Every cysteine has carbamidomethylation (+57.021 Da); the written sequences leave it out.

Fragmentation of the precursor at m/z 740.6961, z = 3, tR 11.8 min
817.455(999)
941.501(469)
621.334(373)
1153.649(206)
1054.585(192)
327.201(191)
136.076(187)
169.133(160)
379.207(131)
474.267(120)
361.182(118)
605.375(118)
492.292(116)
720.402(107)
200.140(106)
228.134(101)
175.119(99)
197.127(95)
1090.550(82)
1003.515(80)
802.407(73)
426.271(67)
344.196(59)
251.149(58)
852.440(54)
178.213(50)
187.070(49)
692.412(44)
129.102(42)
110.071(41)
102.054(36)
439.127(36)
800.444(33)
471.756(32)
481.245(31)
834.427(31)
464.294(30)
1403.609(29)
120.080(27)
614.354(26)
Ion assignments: y1 +R 175.119; y3 +GE 361.182; y4 +L 474.267; y5 +F 621.334; y6 +V 720.402; y7 +P 817.455; y9 +GE 1003.515; y10 +S 1090.550; b3 +LQH 379.207; b4 +L 492.292; b5 +L 605.375; b6 +S 692.412; b7 +C 852.440; b7-H2O 834.427; a4 464.294; internal PV-CO 169.133; internal GE 187.070; internal PV 197.127; internal HL 251.149; internal PVF 344.196; internal CYD 439.127; immonium E 102.054; immonium H 110.071; immonium F 120.080; immonium Y 136.076
Candidate: LQHLLSCYDSGEPVFLGER
Estimated confidence: confident
PTMs: only the fixed ones; Intensity explained: 66%; Cleavages seen: 13 of 18; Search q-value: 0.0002; Precursor neutral mass: 2219.066 Da

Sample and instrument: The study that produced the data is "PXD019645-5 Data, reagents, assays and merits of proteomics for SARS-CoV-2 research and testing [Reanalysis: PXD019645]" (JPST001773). For digestion, trypsin was used. Which instrument? Orbitrap Fusion Lumos.